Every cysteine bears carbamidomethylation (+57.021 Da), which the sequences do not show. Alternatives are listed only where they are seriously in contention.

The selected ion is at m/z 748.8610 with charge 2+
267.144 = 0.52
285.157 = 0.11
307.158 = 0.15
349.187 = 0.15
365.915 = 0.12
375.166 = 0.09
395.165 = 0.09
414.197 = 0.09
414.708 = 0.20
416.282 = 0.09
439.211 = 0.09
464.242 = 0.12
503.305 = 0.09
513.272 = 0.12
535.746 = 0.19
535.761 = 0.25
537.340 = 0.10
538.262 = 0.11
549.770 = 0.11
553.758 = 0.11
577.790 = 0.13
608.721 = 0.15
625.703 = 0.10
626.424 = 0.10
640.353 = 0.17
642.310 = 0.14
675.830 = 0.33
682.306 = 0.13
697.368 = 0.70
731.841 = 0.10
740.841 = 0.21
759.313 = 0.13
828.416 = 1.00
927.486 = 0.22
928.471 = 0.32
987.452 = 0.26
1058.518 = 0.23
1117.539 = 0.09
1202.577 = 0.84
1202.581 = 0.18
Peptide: FFSGMVMGHSQLR
Probability correct: 99%
Theoretical neutral mass: 1495.7064 Da
Bond coverage: 6 of 12
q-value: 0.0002
Protein: TetR-family transcriptional regulator (CCNA_03832, A0A0H3CE71)
Protein's organism: Caulobacter vibrioides
Cleavage: one end was not made by the enzyme
Residues the ladder does not order: S3-G4, H9-R13
Ion assignments: 828.42 is y7 | 1202.58 is y11 | 697.37 is y6 | 267.14 is a2 | 1058.52 is y9 | 927.49 is y8 | 414.71 is y7++ | 640.35 is y5 | 349.19 is y6++ | 464.24 is y8++ | 549.77 is y10-NH3++ | 375.17 is int SGMV

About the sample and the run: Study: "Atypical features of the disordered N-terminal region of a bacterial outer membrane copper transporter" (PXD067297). Derived from Caulobacter vibrioides NA1000. The enzyme used for digestion was trypsin. Tandem mass spectra were obtained on timsTOF Pro.